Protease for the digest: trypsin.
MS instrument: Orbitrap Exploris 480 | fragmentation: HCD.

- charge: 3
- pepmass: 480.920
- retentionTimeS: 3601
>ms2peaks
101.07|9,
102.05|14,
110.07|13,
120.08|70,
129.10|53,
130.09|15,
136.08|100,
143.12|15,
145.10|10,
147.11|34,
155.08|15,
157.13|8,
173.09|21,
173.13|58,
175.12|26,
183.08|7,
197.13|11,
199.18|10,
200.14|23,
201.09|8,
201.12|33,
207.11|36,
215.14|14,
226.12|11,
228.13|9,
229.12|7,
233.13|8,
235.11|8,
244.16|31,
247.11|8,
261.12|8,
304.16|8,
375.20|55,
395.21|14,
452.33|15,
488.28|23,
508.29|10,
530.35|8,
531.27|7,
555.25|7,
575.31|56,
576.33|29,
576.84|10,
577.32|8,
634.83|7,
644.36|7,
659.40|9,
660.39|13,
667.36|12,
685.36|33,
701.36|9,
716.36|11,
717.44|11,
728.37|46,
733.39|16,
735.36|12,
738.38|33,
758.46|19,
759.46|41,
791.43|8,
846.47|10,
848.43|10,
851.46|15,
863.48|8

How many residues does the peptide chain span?
Residue count: 12.

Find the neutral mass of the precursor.
Mass (neutral) 1439.738 Da, computed as (m/z − 1.00728) × 3.

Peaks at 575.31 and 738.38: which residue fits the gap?
Taking the difference yields 163.07, in agreement with tyrosine (Y), residue mass 163.06.

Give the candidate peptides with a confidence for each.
{"EAFNKLYSIAER": 0.99}

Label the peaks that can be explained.
* 102.05 = a1
* 120.08 = Imm-F
* 136.08 = Imm-Y
* 173.09 = a2
* 175.12 = y1
* 183.08 = b2-H2O
* 201.09 = b2
* 304.16 = y2
* 375.20 = y3
* 488.28 = y4
* 575.31 = y5
* 685.36 = b6-H2O
* 738.38 = y6
* 848.43 = b7-H2O
* 851.46 = y7

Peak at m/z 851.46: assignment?
m/z 851.46 = y7; the last 7 residues (LYSIAER), charge 1+.

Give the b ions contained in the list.
b2.

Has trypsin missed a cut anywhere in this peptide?
1, on the C-terminal side of K5.

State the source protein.
Glycosyl hydrolase, family 57 (HMPREF2531_02754, A0A139LBS0, Bacteroides intestinalis), residues 316 to 327 (not unique: other genes encoding it, 4).